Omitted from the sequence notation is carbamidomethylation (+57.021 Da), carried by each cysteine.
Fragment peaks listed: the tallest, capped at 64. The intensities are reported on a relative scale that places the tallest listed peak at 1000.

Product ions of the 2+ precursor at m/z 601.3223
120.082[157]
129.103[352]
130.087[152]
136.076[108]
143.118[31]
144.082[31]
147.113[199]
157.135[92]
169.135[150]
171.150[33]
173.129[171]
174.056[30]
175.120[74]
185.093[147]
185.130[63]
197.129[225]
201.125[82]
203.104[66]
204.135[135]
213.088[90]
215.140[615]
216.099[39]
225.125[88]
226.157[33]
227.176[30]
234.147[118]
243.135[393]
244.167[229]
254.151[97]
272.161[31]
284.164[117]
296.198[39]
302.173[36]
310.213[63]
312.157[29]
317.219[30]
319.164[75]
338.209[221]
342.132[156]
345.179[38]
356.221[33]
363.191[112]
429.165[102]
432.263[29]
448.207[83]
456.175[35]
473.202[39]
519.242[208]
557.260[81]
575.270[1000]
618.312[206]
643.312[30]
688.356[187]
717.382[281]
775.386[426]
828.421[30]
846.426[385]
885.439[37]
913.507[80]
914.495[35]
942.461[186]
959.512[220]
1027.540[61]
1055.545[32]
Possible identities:
* ELLASLPDESK (confident)
Calculated mass: 1200.6238 Da
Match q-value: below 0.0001
Measured neutral mass: 1200.630 Da
Assignments: 147.113 (y1) | 234.147 (y2) | 363.191 (y3) | 575.270 (y5) | 688.356 (y6) | 775.386 (y7) | 846.426 (y8) | 959.512 (y9) | 243.135 (b2) | 356.221 (b3) | 1055.545 (b10) | 129.103 (y1-H2O) | 130.087 (y1-NH3) | 345.179 (y3-H2O) | 557.260 (y5-H2O) | 828.421 (y8-H2O) | 225.125 (b2-H2O) | 338.209 (b3-H2O) | 215.140 (a2) | 1027.540 (a10) | 157.135 (LA-CO internal) | 173.129 (SL-CO internal) | 185.093 (PD-CO internal) | 185.130 (LA internal) | 201.125 (SL internal) | 213.088 (PD internal) | 227.176 (LL internal) | 254.151 (LAS-H2O internal) | 272.161 (LAS internal) | 342.132 (PDE internal) | 429.165 (PDES internal)

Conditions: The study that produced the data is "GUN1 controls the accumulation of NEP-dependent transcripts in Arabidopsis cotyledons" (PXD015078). The sample is from Arabidopsis thaliana. The sample: strain: Col-0; genotype: wild type; material: seedlings (cotyledons); treatment: lincomycin; time: 6 days after sowing; extract: soluble protein fraction. Peptides were produced with trypsin as the protease. The instrument in this experiment was Q Exactive.